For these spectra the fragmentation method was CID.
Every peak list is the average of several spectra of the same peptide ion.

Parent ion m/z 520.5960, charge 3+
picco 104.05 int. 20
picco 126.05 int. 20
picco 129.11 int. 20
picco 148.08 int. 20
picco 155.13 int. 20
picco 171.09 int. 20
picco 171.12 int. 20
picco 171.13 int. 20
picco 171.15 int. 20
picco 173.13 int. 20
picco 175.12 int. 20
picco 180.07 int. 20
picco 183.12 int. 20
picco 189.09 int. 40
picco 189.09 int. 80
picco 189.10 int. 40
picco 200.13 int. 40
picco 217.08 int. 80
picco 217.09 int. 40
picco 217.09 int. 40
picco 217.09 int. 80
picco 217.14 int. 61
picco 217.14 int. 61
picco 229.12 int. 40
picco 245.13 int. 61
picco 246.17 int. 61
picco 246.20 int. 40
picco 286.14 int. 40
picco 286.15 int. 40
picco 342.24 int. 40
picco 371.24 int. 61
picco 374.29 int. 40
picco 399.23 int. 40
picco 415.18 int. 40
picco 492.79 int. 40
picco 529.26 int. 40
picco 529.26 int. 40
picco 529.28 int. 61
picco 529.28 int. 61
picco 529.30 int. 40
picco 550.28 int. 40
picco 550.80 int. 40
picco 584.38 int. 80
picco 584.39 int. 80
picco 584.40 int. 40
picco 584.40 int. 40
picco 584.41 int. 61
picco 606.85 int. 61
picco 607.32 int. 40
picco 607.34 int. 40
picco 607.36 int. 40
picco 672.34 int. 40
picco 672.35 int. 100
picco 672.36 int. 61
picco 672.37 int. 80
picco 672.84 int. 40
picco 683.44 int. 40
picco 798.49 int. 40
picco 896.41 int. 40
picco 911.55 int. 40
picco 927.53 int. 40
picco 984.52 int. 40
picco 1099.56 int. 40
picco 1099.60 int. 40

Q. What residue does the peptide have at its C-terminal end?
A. The residue is arginine (R).

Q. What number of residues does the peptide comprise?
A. 14 residues long.

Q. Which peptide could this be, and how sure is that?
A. SEMLDGEDVPLKAR
Reliability: 99%

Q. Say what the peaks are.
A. 104.05 [imm. M] | 175.12 [y1] | 189.09 [a2] | 217.08 [b2] | 229.12 [y2-NH3] | 246.17 [y2] | 286.15 [int. LDG] | 342.24 [y6++] | 492.79 [y9++] | 550.28 [y10++] | 584.39 [y5] | 606.85 [y11++] | 607.36 [y11++ 13C] | 672.35 [y12++] | 672.84 [y12++ 13C] | 683.44 [y6] | 798.49 [y7] | 927.53 [y8] | 984.52 [y9] | 1099.56 [y10]

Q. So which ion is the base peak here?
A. Peak at m/z 672.35, assigned y12++: the last 12 residues (MLDGEDVPLKAR), charge 2+.

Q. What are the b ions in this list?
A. b2.

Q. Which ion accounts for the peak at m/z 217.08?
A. It is b2 at m/z 217.08: the first 2 residues (SE), charge 1+.

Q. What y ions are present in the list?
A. y1, y2, y5, y6, y7, y8, y9, y10, y11 and y12.